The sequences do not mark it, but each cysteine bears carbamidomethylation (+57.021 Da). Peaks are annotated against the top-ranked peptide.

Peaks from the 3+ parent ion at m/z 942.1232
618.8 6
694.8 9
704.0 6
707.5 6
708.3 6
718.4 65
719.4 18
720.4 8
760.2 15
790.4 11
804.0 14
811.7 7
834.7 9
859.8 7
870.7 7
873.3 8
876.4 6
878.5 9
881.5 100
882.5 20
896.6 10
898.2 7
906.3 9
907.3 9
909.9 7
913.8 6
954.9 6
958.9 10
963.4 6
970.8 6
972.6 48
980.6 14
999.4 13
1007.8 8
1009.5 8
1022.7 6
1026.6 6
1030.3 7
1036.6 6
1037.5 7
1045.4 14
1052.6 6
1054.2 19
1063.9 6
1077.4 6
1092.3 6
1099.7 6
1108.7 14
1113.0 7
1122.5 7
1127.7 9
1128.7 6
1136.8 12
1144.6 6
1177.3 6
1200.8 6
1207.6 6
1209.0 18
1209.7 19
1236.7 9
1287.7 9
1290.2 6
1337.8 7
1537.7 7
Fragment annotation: -
Matches: not identified
Observed mass: 2823.348 Da

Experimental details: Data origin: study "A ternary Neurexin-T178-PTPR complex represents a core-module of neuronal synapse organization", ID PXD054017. Species in the dataset: Mus musculus and Rattus norvegicus. Digestion: trypsin. Spectra were acquired by CID fragmentation. The fragment scans are low resolution (about ±0.5 m/z).